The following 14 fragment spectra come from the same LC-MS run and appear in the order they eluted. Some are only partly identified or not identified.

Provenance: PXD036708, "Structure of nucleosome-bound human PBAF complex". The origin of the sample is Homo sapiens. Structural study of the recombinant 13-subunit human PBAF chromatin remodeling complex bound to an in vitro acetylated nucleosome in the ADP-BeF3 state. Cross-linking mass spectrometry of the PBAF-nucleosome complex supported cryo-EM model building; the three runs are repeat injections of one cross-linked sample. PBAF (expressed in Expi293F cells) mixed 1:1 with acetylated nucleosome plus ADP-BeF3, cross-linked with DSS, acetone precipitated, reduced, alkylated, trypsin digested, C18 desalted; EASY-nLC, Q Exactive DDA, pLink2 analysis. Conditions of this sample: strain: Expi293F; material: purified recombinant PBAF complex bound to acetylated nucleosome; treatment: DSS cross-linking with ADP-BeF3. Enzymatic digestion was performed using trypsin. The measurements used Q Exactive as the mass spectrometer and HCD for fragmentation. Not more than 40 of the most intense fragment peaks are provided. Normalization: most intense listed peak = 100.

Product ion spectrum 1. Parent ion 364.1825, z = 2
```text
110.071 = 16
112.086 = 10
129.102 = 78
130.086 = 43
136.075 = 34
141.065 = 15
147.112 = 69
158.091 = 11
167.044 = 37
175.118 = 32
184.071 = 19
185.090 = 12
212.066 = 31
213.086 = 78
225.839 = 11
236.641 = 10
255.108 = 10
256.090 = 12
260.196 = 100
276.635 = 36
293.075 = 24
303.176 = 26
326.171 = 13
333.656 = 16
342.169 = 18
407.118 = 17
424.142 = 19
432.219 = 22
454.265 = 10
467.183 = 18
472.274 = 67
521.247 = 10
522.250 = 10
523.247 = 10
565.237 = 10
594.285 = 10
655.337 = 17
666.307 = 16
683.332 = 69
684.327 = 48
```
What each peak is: y1 = 147.112, y2 = 260.196, y4 = 472.274, y4 2+ = 236.641, b3 = 256.090, y1-H2O = 129.102, y1-NH3 = 130.086, y4-H2O = 454.265, y5-NH3 2+ = 276.635, b2-H2O = 141.065, internal PDL = 326.171
Putative IDs:
1. ASN[Ammonia-loss]PDLK: 45%

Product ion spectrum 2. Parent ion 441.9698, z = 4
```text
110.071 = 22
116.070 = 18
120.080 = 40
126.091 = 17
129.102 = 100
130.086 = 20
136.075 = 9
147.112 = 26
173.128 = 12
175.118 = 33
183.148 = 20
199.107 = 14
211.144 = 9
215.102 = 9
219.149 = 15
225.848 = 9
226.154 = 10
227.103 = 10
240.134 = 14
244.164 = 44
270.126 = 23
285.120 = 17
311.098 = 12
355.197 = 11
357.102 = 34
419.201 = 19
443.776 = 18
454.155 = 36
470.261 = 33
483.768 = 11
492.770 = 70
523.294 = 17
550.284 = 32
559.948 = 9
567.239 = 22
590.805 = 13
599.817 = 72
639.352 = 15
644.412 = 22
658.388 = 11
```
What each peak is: y1 = 147.112, y2 = 244.164, y8 2+ = 492.770, y9 2+ = 550.284, y10 2+ = 599.817, y12 3+ = 470.261, y15 3+ = 559.948, b4 = 357.102, b5 = 454.155, b6 = 567.239, y1-H2O = 129.102, y1-NH3 = 130.086, y2-H2O = 226.154, y3-H2O = 355.197, y8-H2O 2+ = 483.768, internal PI-CO = 183.148, internal PE-CO = 199.107, internal PI = 211.144, internal VD = 215.102, internal PE = 227.103
Putative IDs:
1. SDGD[Dehydrated]PIVDPEKEKEPK: 15%
2. SD[Dehydrated]GDPIVDPEKEKEPK: 15%
3. S[Dehydrated]DGDPIVDPEKEKEPK: 10%

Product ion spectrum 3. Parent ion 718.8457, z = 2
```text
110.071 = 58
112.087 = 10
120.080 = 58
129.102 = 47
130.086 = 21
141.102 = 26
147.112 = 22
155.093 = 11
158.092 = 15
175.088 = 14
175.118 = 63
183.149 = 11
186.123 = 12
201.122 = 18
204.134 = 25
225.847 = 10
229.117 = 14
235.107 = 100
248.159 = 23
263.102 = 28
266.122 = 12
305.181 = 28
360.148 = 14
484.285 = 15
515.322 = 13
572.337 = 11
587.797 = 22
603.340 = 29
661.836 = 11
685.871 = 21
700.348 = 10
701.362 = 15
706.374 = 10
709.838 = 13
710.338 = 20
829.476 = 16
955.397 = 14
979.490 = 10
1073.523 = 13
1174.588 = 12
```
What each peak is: none
Putative IDs: no peptide assigned

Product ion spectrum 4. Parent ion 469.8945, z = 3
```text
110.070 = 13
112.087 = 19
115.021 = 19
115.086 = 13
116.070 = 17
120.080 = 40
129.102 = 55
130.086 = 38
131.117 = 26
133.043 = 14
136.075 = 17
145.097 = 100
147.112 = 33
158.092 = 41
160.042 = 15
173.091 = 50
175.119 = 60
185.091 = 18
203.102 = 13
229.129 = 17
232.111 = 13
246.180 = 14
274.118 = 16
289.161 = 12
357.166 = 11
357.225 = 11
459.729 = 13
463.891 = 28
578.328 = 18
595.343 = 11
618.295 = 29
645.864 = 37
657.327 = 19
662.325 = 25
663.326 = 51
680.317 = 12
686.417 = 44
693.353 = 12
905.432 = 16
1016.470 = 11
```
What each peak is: y1 = 147.112, y2 = 246.180, y5 = 578.328, y6 = 693.353, y8 = 905.432, y11 2+ = 618.295, b2 = 173.091, y1-H2O = 129.102, y1-NH3 = 130.086, y9-NH3 = 1016.470, a2 = 145.097, parent-H2O 3+ = 463.891, Imm-F = 120.080
Putative IDs:
1. TATTQET[Dehydrated]DGFQVK: 50%
2. TATTQE[Dehydrated]TDGFQVK: 25%
3. TAT[Dehydrated]TQETDGFQVK: 5%
4. TATT[Dehydrated]QETDGFQVK: 5%

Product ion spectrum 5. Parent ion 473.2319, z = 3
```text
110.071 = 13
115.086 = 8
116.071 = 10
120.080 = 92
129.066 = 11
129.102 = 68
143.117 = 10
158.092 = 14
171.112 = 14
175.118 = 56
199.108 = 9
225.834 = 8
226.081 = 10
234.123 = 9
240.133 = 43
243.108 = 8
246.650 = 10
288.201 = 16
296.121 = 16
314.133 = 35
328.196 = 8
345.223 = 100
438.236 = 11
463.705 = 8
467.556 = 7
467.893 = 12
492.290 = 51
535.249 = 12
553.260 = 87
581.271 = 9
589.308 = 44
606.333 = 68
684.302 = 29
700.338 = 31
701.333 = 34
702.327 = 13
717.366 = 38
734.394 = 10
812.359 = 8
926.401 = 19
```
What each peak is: y1 = 175.118, y2 = 288.201, y3 = 345.223, y4 = 492.290, y4 2+ = 246.650, y5 = 606.333, y6 = 734.394, b2 = 240.133, b4 = 438.236, b5 = 553.260, b6 = 684.302, b7 = 812.359, b8 = 926.401, b8 2+ = 463.705, y1-NH3 = 158.092, y3-NH3 = 328.196, y5-NH3 = 589.308, y6-NH3 = 717.366, y10-NH3 2+ = 581.271, b5-H2O = 535.249, parent-NH3 3+ = 467.556, internal GL-CO = 143.117, internal GL = 171.112, internal PT = 199.108, internal QN = 243.108, internal PTD-H2O = 296.121, internal PTD = 314.133, Imm-F = 120.080, parent-NH3 3+ 13C = 467.893
Putative IDs:
1. [Glu->pyro-Glu]-EKPTDMQNFGLR: 70%

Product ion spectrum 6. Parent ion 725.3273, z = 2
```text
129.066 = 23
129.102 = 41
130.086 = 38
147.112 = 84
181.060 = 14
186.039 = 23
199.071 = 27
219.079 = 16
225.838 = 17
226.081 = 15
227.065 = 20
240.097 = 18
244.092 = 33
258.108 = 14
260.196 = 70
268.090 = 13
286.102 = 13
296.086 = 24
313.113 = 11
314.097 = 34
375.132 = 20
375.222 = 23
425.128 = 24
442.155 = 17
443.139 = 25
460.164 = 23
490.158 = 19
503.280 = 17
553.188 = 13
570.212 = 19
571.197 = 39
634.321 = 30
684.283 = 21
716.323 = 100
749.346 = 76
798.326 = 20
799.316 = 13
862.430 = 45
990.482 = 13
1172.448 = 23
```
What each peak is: y1 = 147.112, y2 = 260.196, y3 = 375.222, y4 = 503.280, y5 = 634.321, y6 = 749.346, y7 = 862.430, y8 = 990.482, b2 = 244.092, b4 = 460.164, y1-H2O = 129.102, y1-NH3 = 130.086, b2-H2O = 226.081, b2-NH3 = 227.065, b3-H2O = 313.113, b3-NH3 = 314.097, b4-H2O = 442.155, b4-NH3 = 443.139, b5-H2O = 570.212, b5-NH3 = 571.197, b6-NH3 = 684.283, b7-H2O = 798.326, b10-H2O = 1172.448, parent-H2O 2+ = 716.323, internal EQ-H2O = 240.097, internal EQ = 258.108, internal DMQ = 375.132, internal DMQD = 490.158
Putative IDs:
1. QN[Deamidated]SEQIDMQDIK: 99%

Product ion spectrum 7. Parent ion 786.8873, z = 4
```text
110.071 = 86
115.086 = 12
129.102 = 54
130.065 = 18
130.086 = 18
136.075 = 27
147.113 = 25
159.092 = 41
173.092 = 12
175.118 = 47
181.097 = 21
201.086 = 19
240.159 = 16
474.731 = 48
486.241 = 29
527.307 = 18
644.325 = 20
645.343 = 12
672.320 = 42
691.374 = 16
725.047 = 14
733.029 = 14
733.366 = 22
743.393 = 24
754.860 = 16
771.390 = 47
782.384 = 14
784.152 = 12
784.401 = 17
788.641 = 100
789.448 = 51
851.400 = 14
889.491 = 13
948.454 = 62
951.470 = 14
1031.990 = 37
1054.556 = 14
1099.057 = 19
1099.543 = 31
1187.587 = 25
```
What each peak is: y1 = 175.118, y6 = 691.374, y7 = 851.400, y8 = 948.454, y8 2+ = 474.731, y18 2+ = 1031.990, y21 2+ = 1187.587, b4 = 486.241, b5 = 672.320, b6 = 771.390, b19 2+ = 1099.057, b19 3+ = 733.029, b8-H2O = 951.470, a5 = 644.325, a6 = 743.393, parent-H2O 4+ = 782.384, Imm-H = 110.071, Imm-W = 159.092, b19 3+ 13C = 733.366
Putative IDs:
1. RNSQWVPTLPNSSHH[Carbamidomethyl]LDAVPC[Carbamidomethyl]STTINR: 15%
2. RNSQWVPTLPNSSH[Carbamidomethyl]HLDAVPC[Carbamidomethyl]STTINR: 15%

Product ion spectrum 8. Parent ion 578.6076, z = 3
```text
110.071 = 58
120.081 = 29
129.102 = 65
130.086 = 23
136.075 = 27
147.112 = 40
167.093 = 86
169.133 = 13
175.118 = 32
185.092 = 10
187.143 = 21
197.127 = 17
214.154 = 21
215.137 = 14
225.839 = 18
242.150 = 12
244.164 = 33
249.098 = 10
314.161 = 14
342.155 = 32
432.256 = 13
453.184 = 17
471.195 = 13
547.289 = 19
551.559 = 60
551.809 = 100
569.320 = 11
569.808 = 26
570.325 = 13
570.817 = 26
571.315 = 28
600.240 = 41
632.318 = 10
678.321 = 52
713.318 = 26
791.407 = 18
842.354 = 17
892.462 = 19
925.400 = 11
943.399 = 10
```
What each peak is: y1 = 147.112, y3 = 432.256, y4 = 547.289, y5 = 678.321, y6 = 791.407, y7 = 892.462, y10 2+ = 632.318, b2 = 342.155, b3 = 471.195, b4 = 600.240, b5 = 713.318, b6 = 842.354, b7 = 943.399, y1-H2O = 129.102, y1-NH3 = 130.086, b3-H2O = 453.184, b7-H2O = 925.400, a1 = 167.093, a2 = 314.161, internal TI-CO = 187.143, internal TI-H2O = 197.127, internal TI = 215.137, Imm-H = 110.071, Imm-F = 120.081
Putative IDs:
1. H[Carbamidomethyl]FEELETIMDREK: 35%
2. [Carbamidomethyl]-HFEELETIMDREK: 35%

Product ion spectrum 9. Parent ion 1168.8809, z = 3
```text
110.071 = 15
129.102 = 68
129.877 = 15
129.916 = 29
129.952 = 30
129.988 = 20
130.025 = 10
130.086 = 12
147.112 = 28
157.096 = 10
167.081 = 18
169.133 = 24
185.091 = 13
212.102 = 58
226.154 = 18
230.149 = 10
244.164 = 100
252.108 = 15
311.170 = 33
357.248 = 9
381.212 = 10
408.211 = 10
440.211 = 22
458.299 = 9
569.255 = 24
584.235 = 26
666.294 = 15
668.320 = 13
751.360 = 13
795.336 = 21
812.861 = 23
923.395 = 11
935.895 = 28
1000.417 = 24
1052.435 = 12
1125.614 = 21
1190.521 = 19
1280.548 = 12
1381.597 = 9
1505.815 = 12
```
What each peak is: y1 = 147.112, y2 = 244.164, y3 = 357.248, y4 = 458.299, y10 = 1125.614, y14 = 1505.815, b2 = 252.108, b3 = 408.211, b5 = 666.294, b6 = 795.336, b7 = 923.395, b8 = 1052.435, b9 2+ = 584.235, b10 = 1280.548, b11 = 1381.597, b13 2+ = 812.861, b15 2+ = 935.895, b16 2+ = 1000.417, b20 2+ = 1190.521, y1-H2O = 129.102, y1-NH3 = 130.086, y2-H2O = 226.154, internal PS-CO = 157.096, internal PS-H2O = 167.081, internal PS = 185.091, internal PN = 212.102, internal TK = 230.149, internal VPN = 311.170, internal PSPV = 381.212, internal PNVE = 440.211, internal PNVEE = 569.255, internal PNVEEV = 668.320, Imm-H = 110.071
Putative IDs:
1. [Carbamidomethyl]-GHREEEQEDLTKDMDEPSPVPNVEEVTLPK: 70%
2. GH[Carbamidomethyl]REEEQEDLTKDMDEPSPVPNVEEVTLPK: 5%

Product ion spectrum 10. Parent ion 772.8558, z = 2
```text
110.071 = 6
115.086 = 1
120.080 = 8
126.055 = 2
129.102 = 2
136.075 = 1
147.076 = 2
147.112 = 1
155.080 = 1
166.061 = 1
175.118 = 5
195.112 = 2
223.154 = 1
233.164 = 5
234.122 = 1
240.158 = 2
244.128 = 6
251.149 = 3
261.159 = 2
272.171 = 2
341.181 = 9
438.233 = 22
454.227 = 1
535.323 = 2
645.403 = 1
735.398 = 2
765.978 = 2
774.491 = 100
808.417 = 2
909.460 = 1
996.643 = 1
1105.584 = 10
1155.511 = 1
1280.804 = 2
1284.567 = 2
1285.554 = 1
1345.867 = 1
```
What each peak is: y1 = 147.112, y10 = 1155.511, y11 = 1284.567, b2 = 261.159, y1-H2O = 129.102, a2 = 233.164, Imm-F = 120.080
Putative IDs:
1. FLESTDSFNN[Deamidated]ELK: 30%
2. FLESTDSFN[Deamidated]NELK: 25%

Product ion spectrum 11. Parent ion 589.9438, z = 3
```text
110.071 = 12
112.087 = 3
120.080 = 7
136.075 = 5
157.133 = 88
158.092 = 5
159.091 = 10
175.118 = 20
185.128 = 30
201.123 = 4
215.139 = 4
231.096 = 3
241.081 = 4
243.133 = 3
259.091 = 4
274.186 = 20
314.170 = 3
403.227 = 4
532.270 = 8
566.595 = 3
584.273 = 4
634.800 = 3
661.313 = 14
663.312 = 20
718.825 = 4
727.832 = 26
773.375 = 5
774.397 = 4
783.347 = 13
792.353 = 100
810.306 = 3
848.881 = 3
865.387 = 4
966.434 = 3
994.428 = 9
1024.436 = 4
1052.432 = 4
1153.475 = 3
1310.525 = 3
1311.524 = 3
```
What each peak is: y1 = 175.118, y2 = 274.186, y3 = 403.227, y4 = 532.270, y5 = 661.313, y6 = 774.397, y9 2+ = 584.273, y10 2+ = 634.800, y11 2+ = 663.312, y12 2+ = 727.832, y13 2+ = 792.353, b2 = 185.128, b3 = 314.170, b8 = 865.387, b9 = 994.428, y1-NH3 = 158.092, y12-H2O 2+ = 718.825, y13-H2O 2+ = 783.347, a2 = 157.133, a9 = 966.434, internal TL = 215.139, internal EE-CO = 231.096, internal EE-H2O = 241.081, internal IE = 243.133, internal EE = 259.091, Imm-R-NH3 = 112.087
Putative IDs:
1. AIEEGTLEEIEEEVR with a sodium ion in place of a proton (+21.982 Da) (unlocalised): 90%

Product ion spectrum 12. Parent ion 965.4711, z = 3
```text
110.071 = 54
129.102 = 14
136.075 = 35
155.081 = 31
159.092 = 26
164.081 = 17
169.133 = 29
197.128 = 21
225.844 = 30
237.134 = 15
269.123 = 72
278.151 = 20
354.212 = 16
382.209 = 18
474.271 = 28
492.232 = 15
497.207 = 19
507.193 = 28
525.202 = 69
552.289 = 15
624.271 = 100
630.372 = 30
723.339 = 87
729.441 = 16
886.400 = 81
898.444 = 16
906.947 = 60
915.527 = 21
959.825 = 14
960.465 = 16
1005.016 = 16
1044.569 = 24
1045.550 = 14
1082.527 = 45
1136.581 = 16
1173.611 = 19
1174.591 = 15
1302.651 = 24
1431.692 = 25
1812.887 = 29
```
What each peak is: y2 = 278.151, y4 = 474.271, y5 = 630.372, y6 = 729.441, y7 = 915.527, y8 = 1044.569, y9 = 1173.611, y10 = 1302.651, y11 = 1431.692, y15 = 1812.887, y15 2+ = 906.947, y17 2+ = 1005.016, b5 = 525.202, b6 = 624.271, b7 = 723.339, b8 = 886.400, b9 2+ = 492.232, b10 = 1082.527, y1-H2O = 129.102, y15-NH3 2+ = 898.444, b5-H2O = 507.193, a5 = 497.207, internal PG = 155.081, internal PV-CO = 169.133, internal PV = 197.128, internal HV = 237.134, internal PGN = 269.123, internal PGNL = 382.209, Imm-H = 110.071, Imm-Y = 136.075, Imm-W = 159.092
Putative IDs:
1. N[Deamidated]NASHVVYPVPGNLEEEEWVRPVMK: 50%
2. NN[Deamidated]ASHVVYPVPGNLEEEEWVRPVMK: 45%

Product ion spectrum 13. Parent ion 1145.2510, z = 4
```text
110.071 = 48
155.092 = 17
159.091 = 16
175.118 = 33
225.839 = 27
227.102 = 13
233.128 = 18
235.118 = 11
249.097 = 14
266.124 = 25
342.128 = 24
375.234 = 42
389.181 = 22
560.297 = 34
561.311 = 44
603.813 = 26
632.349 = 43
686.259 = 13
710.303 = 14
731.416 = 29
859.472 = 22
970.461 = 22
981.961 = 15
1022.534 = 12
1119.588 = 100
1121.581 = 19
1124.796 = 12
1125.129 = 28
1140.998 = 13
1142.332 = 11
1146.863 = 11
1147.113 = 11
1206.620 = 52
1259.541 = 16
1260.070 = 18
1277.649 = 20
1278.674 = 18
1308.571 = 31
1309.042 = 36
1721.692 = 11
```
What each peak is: y1 = 175.118, y3 = 375.234, y4 = 561.311, y5 = 632.349, y6 = 731.416, y7 = 859.472, y8 = 1022.534, y9 = 1119.588, y9 2+ = 560.297, y10 = 1206.620, y10 2+ = 603.813, y11 = 1277.649, y17 2+ = 981.961, b2 = 266.124, b6 = 710.303, b8 = 970.461, b29 3+ = 1124.796, b2-NH3 = 249.097, b22-H3PO4 2+ = 1259.541, b30-NH3 2+ = 1721.692, parent-NH3 4+ = 1140.998, internal EP = 227.102, internal PH = 235.118, internal PED = 342.128, internal PYQ = 389.181, internal PEDSEQ = 686.259, Imm-H = 110.071, Imm-W = 159.091, b29 3+ 13C = 1125.129
Putative IDs:
1. HQLDTDLFPHLGLDWS[Phospho]EESGEEPEDSEQASPYQVAWSIR: 45%
2. HQLDTDLFPHLGLDWSEES[Phospho]GEEPEDSEQASPYQVAWSIR: 30%

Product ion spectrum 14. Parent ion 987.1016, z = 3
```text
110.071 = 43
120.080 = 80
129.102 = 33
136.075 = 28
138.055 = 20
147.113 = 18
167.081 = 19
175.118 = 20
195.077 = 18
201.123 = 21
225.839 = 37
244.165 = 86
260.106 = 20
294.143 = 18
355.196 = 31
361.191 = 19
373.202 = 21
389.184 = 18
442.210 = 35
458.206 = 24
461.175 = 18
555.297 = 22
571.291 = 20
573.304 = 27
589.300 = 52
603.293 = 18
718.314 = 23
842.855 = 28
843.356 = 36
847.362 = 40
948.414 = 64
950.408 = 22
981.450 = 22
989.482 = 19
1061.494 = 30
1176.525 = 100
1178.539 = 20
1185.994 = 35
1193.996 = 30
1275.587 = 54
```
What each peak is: y1 = 147.113, y2 = 244.165, y3 = 373.202, y5 = 603.293, y6 = 718.314, y7 = 847.362, y8 = 948.414, y9 = 1061.494, y10 = 1176.525, y11 = 1275.587, y20 2+ = 1193.996, b3 = 260.106, b6 = 573.304, y1-H2O = 129.102, y3-H2O = 355.196, b5-H2O = 442.210, b6-H2O = 555.297, internal IS = 201.123, internal MGIS = 389.184, internal PS[Phospho]PV = 461.175, Imm-F = 120.080
Putative IDs:
1. AMGISIPS[Phospho]PVM[Oxidation]ENNFVDLTEDTEEPK: 40%
2. AM[Oxidation]GISIPS[Phospho]PVMENNFVDLTEDTEEPK: 35%